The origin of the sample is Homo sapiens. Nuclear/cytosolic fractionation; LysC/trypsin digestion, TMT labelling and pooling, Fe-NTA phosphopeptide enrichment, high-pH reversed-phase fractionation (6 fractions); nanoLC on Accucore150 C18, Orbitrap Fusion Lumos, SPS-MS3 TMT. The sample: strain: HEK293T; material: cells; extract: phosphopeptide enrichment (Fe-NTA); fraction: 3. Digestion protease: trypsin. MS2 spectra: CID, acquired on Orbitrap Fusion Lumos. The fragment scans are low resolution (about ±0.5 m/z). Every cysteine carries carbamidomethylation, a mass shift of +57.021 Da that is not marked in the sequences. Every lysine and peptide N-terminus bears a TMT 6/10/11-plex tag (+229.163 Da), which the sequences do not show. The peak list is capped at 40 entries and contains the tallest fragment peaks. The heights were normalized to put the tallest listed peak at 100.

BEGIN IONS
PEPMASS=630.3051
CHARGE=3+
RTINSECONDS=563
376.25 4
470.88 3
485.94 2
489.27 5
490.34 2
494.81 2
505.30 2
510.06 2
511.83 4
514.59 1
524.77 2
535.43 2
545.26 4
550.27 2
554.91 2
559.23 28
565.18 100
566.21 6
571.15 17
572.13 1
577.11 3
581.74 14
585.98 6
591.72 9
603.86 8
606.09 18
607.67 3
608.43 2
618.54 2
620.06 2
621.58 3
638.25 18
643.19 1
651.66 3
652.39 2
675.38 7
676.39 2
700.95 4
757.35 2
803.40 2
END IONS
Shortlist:
- RS(ph)ASAS(ph)HQADIK (55%)
- RSAS(ph)AS(ph)HQADIK (25%)
- RS(ph)AS(ph)ASHQADIK (15%)
The fragments leave the site open.
Species: Homo sapiens
Assigned peaks, taking the likeliest candidate: 559.23 is b(8)-98^2, 606.09 is b(3)-18, 675.38 is y(4), 489.27 is y(2), 700.95 is b(10)^2, 376.25 is y(1), 470.88 is y(6)^2, 607.67 is b(8)^2, 651.66 is b(10)-98^2, 620.06 is y(10)-98^2, 676.39 is y(4) iso1, 490.34 is y(2) iso1